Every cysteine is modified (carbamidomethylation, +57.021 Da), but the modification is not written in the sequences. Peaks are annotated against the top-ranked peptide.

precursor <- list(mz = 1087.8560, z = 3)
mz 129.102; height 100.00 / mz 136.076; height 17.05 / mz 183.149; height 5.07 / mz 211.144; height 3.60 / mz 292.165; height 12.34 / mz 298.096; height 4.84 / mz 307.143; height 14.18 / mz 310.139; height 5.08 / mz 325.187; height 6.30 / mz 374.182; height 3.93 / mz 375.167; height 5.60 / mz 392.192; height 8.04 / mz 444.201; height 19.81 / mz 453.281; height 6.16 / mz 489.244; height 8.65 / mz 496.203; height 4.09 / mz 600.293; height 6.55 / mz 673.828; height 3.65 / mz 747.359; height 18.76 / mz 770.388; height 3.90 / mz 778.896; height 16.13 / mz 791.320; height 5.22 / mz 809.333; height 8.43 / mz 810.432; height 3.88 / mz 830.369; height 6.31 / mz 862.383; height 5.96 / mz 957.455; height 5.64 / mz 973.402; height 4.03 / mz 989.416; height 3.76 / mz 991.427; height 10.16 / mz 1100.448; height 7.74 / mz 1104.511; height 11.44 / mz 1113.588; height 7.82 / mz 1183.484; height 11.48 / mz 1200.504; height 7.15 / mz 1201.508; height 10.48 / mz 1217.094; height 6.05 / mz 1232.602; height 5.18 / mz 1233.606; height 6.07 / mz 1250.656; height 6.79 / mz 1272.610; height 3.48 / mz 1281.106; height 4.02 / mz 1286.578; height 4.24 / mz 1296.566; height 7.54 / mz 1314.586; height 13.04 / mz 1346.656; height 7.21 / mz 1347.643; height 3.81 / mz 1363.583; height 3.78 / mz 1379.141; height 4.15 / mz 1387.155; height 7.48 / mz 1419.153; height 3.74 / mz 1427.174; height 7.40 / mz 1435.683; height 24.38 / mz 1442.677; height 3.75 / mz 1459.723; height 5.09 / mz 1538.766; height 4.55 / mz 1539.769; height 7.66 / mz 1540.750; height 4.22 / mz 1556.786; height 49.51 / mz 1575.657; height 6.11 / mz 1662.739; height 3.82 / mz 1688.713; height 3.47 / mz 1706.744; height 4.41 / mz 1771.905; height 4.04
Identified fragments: 307.143 (y2); 444.201 (y3); 600.293 (y5); 747.359 (y6); 374.182 (y6++); 862.383 (y7); 991.427 (y8); 1104.511 (y9); 1232.602 (y10); 1346.656 (y11); 673.828 (y11++); 1459.723 (y12); 1556.786 (y13); 778.896 (y13++); 1281.106 (y22++); 1387.155 (y24++); 1435.683 (y25++); 957.455 (y25+++); 392.192 (b3); 489.244 (b4); 830.369 (b7); 1200.504 (b11); 1363.583 (b12); 129.102 (y1-H2O); 1538.766 (y13-H2O); 1539.769 (y13-NH3); 770.388 (y13-NH3++); 1272.610 (y22-NH3++); 1427.174 (y25-NH3++); 375.167 (b3-NH3); 1183.484 (b11-NH3); 1575.657 (b14-NH3); 183.149 (int(IP-CO)); 211.144 (int(IP)); 292.165 (int(YK)); 298.096 (int(HC)); 310.139 (int(PPD)); 325.187 (int(PLN)); 453.281 (int(PLNK)); 496.203 (int(PPDEG)); 136.076 (imm(Y)); 1201.508 (b11 isotope); 1233.606 (y10 isotope)
Possible sequences: {"(carb)-GYKPPDEGPSEYQTIPLNKIEDFGVHCK": "confident"}
Theoretical neutral mass: 3260.5448 Da; Precursor error: +0.4 ppm; Bonds covered: 17 of 27; Protein match: COP9 signalosome complex subunit 5 (COPS5, Q92905); Position in protein: 192-219; Order taken from the database: G1-K3, P5-D6, G8-E11, Q13-I15, G24-V25, C27-K28

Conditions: Sample species: Homo sapiens. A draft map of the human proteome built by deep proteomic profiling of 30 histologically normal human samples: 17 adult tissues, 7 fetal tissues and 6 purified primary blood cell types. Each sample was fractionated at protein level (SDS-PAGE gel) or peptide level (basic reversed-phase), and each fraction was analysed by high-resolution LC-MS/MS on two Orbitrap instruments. Conditions of this sample: clinical group: histologically normal; time: fetal; material: testis; extract: basic reversed-phase peptide fractionation; method: basic reversed-phase fractionation, LTQ Orbitrap Elite; fraction: 06. Protein digestion was performed with trypsin. Spectra were acquired by HCD fragmentation.